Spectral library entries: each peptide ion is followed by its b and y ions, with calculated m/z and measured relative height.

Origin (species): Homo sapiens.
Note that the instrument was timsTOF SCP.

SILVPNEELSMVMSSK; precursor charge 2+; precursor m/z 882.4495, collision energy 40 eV
314.207 46 b3+
413.276 100 b4+
452.217 45 y4+
551.286 31 y5+
682.326 27 y6+
769.358 43 y7+
882.442 67 y8+
882.457 31 b8+
1011.485 33 y9+
1140.527 43 y10+
1351.623 29 y12+

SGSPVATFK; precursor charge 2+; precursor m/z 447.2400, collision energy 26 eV
232.093 61 b3+
294.181 37 y2+
395.229 52 y3+
428.214 61 b5+
466.266 61 y4+
565.334 52 y5+
600.299 39 b7+
662.387 100 y6+
749.419 20 y7+
806.441 69 y8+

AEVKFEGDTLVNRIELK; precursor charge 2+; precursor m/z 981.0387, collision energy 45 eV
428.250 100 b4+
575.319 85 b5+
658.425 72 y5+
704.361 61 b6+
761.383 56 b7+
876.410 63 b8+
1085.668 60 y9+
1303.653 10 b12+

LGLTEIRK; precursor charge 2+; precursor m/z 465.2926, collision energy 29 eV
284.197 51 b3+
303.214 44 y2+
385.245 24 b4+
416.298 70 y3+
514.287 28 b5+
545.341 55 y4+
646.388 91 y5+
759.472 65 y6+
783.472 36 b7+
816.494 100 y7+

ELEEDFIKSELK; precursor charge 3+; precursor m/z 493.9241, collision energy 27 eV
260.197 73 y2+
359.229 59 y6++
432.763 69 y7++
476.271 11 y4+
490.277 31 y8++
501.219 35 b4+
546.266 86 b9++
554.798 56 y9++
604.366 40 y5+
610.788 57 b10++
619.319 100 y10++
675.861 46 y11++
717.451 48 y6+
864.519 21 y7+
979.546 29 y8+
1108.589 31 y9+

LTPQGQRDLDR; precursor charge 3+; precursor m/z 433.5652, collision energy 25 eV
215.139 13 b2+
290.146 25 y2+
401.712 18 y6++
403.230 30 y3+
430.223 29 y7++
448.733 4 b8++
494.252 89 y8++
518.257 13 y4+
542.778 100 y9++
593.302 17 y10++
674.358 10 y5+
802.417 20 y6+
859.438 10 y7+

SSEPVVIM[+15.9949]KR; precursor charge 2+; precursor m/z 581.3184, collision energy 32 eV
303.214 89 y2+
304.114 97 b3+
401.167 69 b4+
450.249 98 y3+
500.235 92 b5+
563.333 60 y4+
599.304 48 b6+
662.402 75 y5+
761.470 76 y6+
858.523 65 y7+
987.518 36 b9+
987.566 100 y8+

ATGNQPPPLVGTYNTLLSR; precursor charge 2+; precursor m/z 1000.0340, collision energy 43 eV
262.151 63 y2+
344.156 55 b4+
472.215 100 b5+
569.268 65 b6+
703.410 53 y6+
876.457 35 b9+
1024.542 38 y9+